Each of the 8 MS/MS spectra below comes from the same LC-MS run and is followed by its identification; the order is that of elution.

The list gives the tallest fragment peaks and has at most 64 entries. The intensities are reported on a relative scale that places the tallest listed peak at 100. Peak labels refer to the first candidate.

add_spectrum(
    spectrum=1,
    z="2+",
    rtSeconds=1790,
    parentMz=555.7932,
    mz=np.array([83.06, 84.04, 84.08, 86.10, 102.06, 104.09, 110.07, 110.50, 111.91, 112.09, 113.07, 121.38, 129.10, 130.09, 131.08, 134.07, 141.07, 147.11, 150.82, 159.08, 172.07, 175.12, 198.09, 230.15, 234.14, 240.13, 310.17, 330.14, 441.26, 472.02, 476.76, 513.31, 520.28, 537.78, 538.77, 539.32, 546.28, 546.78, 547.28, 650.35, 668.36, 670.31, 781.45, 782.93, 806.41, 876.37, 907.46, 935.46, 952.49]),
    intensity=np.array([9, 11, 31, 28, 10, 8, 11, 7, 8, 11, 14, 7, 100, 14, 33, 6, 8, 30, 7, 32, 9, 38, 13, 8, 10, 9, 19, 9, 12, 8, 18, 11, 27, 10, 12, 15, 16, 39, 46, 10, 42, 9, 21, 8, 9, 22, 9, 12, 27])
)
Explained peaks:
  147.11 y1+ +K
  310.17 y2+ +Y
  539.32 y4+ +TK
  668.36 y5+ +E
  781.45 y6+ +L
  952.49 y8+ +GN
  476.76 y8++
  520.28 y9++ +S
  159.08 b2+ +AS
  330.14 b4+ +GN
  129.10 y1-H2O+
  130.09 y1-NH3+
  650.35 y5-H2O+
  141.07 b2-H2O+
  198.09 b3-H2O+
  131.08 a2+
  546.78 parent-H2O++
  547.28 parent-NH3++
  172.07 internal GN
  230.15 internal TK
  84.04 E-H2O immonium
  84.08 K-NH3 immonium
  86.10 L/I immonium
  102.06 E immonium
Peptide call: ASGNLETKYK
Chance of being right: 99%
Not ruled out: none

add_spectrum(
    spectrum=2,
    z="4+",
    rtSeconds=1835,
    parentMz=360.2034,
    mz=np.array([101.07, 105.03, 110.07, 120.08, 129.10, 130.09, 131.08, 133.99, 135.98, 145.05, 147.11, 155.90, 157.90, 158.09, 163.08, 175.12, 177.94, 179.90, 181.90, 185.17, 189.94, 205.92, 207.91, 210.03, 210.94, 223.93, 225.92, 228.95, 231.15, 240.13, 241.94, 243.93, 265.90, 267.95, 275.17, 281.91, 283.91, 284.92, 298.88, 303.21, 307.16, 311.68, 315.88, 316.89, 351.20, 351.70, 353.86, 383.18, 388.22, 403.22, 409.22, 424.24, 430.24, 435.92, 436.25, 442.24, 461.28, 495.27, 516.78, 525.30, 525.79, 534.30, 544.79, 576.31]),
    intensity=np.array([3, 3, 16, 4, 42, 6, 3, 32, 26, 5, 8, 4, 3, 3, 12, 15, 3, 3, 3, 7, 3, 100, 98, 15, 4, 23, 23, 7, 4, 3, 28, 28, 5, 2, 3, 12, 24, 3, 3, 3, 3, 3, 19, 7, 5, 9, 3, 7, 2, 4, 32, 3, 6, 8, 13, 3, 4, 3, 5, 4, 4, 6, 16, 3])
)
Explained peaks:
  175.12 y1+ +R
  303.21 y2+ +K
  461.28 y4+ +SA
  231.15 y4++
  576.31 y5+ +D
  544.79 y10++
  409.22 y11+++ +H
  307.16 y11++++
  442.24 y12+++ +V
  158.09 y1-NH3+
  185.17 a2+
  110.07 H immonium
Peptide call: LVHGREGLDSAKR
Chance of being right: 90%
Not ruled out: none

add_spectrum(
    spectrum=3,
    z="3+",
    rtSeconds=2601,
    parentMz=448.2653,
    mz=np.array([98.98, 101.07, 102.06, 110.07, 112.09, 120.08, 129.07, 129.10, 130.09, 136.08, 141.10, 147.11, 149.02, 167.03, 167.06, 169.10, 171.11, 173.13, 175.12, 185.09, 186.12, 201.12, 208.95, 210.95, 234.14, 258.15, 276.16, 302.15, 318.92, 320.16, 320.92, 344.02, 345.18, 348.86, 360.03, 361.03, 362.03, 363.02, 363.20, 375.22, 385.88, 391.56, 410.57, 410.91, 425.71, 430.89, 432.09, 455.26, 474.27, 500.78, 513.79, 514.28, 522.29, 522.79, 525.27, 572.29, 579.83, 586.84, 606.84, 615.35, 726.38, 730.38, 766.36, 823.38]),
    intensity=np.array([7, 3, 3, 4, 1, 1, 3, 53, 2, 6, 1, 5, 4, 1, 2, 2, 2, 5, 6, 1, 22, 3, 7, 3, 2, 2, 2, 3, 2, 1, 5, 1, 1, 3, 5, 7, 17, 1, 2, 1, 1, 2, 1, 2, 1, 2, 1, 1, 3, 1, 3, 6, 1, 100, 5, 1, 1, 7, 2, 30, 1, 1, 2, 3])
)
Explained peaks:
  175.12 y1+ +R
  363.20 y3+ +TS
  474.27 y8++
  522.79 y9++ +P
  348.86 y9+++
  586.84 y10++ +K
  391.56 y10+++
  615.35 y11++ +G
  410.57 y11+++
  171.11 b2+ +LG
  730.38 y6-NH3+
  513.79 y9-H2O++
  514.28 y9-NH3++
  606.84 y11-NH3++
  141.10 b3-H2O++
  173.13 internal SL-CO
  185.09 internal PS
  186.12 internal GK
  201.12 internal SL
  102.06 E immonium
  112.09 R-NH3 immonium
  410.91 y11+++ isotope
Peptide call: LGKPSLVRETSR
Chance of being right: 99%
Not ruled out: none

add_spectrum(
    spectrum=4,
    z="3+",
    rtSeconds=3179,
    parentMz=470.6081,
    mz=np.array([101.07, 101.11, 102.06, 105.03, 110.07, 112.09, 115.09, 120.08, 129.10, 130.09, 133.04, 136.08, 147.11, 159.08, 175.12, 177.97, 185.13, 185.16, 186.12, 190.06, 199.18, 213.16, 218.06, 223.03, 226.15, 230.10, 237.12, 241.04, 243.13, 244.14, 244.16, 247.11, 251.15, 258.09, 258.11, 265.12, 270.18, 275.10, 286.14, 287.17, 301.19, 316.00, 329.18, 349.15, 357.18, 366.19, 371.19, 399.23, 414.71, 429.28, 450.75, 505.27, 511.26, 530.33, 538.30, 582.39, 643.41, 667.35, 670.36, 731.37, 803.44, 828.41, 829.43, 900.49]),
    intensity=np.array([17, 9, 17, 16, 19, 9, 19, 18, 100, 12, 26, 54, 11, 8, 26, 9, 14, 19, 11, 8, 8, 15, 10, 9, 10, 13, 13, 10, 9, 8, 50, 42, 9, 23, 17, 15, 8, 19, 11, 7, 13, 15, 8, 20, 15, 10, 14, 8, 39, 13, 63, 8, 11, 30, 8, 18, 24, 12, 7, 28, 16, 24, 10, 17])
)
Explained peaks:
  175.12 y1+ +R
  505.27 y4+ +KSD
  731.37 y6+ +PE
  366.19 y6++
  828.41 y7+ +P
  414.71 y7++
  582.39 b6+
  357.18 y6-H2O++
  120.08 b3-H2O++
  226.15 b5-H2O++
  101.11 a1+
  102.06 E immonium
  112.09 R-NH3 immonium
Peptide call: KAGLVIPPEKSDR
Chance of being right: 90%
Not ruled out: none
Likely interfering peptide: EYGC(+57.02)PC(+57.02)ITGKPK/3 at m/z 470.56, with y1+ 147.11, y2+ 244.16, y4+ 429.28, y5+ 530.33, y6+ 643.41, y7+ 803.44, y8+ 900.49

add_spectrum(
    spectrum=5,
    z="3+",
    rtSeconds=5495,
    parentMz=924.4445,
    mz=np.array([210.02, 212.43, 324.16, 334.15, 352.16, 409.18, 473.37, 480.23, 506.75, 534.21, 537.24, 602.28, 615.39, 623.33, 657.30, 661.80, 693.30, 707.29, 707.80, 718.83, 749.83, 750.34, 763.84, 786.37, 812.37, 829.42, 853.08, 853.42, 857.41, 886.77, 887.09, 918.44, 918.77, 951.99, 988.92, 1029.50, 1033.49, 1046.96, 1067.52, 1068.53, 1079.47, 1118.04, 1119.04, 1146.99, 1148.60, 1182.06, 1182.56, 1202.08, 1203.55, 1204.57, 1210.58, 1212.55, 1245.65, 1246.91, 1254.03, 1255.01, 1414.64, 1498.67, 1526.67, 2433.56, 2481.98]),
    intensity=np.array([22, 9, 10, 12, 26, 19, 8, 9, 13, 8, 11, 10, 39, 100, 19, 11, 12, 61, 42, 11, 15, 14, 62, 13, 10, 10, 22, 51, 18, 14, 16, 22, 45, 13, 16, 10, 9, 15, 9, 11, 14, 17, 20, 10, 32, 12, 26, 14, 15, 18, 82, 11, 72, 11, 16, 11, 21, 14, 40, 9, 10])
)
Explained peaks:
  615.39 y6+
  1148.60 y11+
  1245.65 y12+ +P
  623.33 y12++
  951.99 y17++
  1067.52 y19++ +C(+57.02)A
  1118.04 y20++ +T
  1182.06 y21++ +Q
  1210.58 y22++ +G
  853.08 y23+++ +H
  352.16 b3+ +(+42.01)-ATH
  409.18 b4+ +G
  537.24 b5+ +Q
  707.29 b12++
  1526.67 b13+ +I
  763.84 b13++
  812.37 b14++ +P
  1202.08 y22-NH3++
  334.15 b3-H2O+
  324.16 a3+
  1498.67 a13+
  918.44 parent-H2O+++
  918.77 parent-NH3+++
  853.42 y23+++ isotope
  1182.56 y21++ isotope
Peptide call: (+42.01)-ATHGQTC(+57.02)ARPMC(+57.02)IPPSYADLGKAAR
Chance of being right: 90%
Not ruled out: none

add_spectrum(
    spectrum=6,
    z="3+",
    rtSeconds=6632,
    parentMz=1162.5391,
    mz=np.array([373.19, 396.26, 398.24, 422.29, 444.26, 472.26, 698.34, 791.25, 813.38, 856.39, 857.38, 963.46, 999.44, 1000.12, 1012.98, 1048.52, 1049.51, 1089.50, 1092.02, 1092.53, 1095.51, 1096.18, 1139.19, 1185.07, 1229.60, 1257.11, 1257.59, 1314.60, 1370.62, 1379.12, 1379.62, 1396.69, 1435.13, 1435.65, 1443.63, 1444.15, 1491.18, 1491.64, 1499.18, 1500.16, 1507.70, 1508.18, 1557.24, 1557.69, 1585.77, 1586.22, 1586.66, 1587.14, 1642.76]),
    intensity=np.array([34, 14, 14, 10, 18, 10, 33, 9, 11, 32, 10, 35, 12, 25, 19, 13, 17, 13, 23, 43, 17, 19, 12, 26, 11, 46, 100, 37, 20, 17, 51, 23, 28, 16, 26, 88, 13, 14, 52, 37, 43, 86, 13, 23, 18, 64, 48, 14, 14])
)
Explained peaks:
  698.34 y11++
  856.39 y14++ +SND
  963.46 y16++ +TL
  1012.98 y17++ +V
  1048.52 y18++ +A
  1092.02 y19++ +S
  1185.07 y20++ +W
  1257.11 y22++ +GS
  1314.60 y23++ +D
  1379.12 y24++ +E
  1443.63 y25++ +E
  1507.70 y26++ +Q
  1557.24 y27++ +V
  373.19 b4+
  472.26 b5+ +V
  1370.62 y24-NH3++
  1435.13 y25-NH3++
  1499.18 y26-NH3++
  444.26 a5+
  398.24 internal LGVQ
  1092.53 y19++ isotope
  1379.62 y24++ isotope
Peptide call: AMLGVQEEDGSWSAVTLSNDHNAQNERELER
Chance of being right: 90%
Not ruled out: none

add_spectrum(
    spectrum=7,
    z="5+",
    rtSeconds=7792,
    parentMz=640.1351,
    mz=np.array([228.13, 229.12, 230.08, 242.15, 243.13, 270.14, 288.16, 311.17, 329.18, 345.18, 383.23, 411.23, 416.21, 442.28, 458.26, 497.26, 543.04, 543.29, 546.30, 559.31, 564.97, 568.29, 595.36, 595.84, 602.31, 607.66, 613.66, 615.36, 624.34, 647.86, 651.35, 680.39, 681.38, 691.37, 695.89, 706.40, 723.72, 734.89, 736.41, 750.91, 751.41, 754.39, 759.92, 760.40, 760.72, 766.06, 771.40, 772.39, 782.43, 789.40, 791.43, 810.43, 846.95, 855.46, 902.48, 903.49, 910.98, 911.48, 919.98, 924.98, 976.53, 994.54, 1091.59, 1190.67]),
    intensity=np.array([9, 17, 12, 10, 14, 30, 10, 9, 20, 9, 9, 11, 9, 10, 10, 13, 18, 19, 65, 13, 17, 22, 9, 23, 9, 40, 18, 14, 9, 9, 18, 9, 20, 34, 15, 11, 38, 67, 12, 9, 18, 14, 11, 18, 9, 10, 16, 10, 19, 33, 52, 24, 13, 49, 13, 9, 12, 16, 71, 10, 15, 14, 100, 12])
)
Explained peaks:
  647.86 y10++
  691.37 y11++ +S
  734.89 y12++ +S
  791.43 y13++ +I
  855.46 y14++ +Q
  919.98 y15++ +E
  613.66 y15+++
  976.53 y16++ +I
  651.35 y16+++
  345.18 b3+ +SKE
  458.26 b4+ +L
  559.31 b5+ +T
  789.40 b7+ +TE
  902.48 b8+ +I
  782.43 y13-H2O++
  846.95 y14-NH3++
  910.98 y15-H2O++
  911.48 y15-NH3++
  270.14 internal ISS-H2O
  288.16 internal ISS
  311.17 internal QIS-H2O
  329.18 internal QIS
  416.21 internal QISS
Peptide call: SKELTTEIDNNIEQISSYKSEITELRR
Chance of being right: 90%
Not ruled out: none

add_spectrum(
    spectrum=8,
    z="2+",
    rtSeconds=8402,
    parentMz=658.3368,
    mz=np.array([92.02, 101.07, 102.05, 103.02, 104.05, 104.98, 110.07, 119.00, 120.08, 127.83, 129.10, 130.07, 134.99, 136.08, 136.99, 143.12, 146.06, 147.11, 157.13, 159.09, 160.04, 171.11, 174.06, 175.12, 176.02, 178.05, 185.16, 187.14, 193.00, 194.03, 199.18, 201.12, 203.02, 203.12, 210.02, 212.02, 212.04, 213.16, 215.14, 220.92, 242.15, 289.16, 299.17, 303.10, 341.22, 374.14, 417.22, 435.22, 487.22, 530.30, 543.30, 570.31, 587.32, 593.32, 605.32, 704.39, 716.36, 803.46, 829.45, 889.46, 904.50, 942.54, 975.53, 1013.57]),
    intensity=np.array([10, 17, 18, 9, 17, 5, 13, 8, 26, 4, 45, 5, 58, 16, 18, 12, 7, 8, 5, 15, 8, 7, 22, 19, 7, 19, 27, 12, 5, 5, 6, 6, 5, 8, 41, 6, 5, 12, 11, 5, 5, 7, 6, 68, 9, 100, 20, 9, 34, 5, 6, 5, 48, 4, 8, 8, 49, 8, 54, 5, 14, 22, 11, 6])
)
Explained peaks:
  175.12 y1+ +R
  289.16 y2+ +N
  417.22 y3+ +Q
  530.30 y4+ +I
  587.32 y5+ +G
  716.36 y6+ +E
  829.45 y7+ +L
  942.54 y8+ +L
  1013.57 y9+ +A
  174.06 b1+ +(+42.01)-M
  303.10 b2+ +E
  374.14 b3+ +A
  487.22 b4+ +L
  146.06 a1+
  143.12 internal GI-CO
  171.11 internal GI
  242.15 internal IQ
  299.17 internal GIQ
  101.07 Q immonium
  102.05 E immonium
  104.05 M immonium
Peptide call: (+42.01)-MEALLEGIQNR
Chance of being right: 99%
Not ruled out: none

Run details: Species listed for the study: Homo sapiens and Mus musculus. Proteolysis: trypsin. Mass spectrometer: Q Exactive.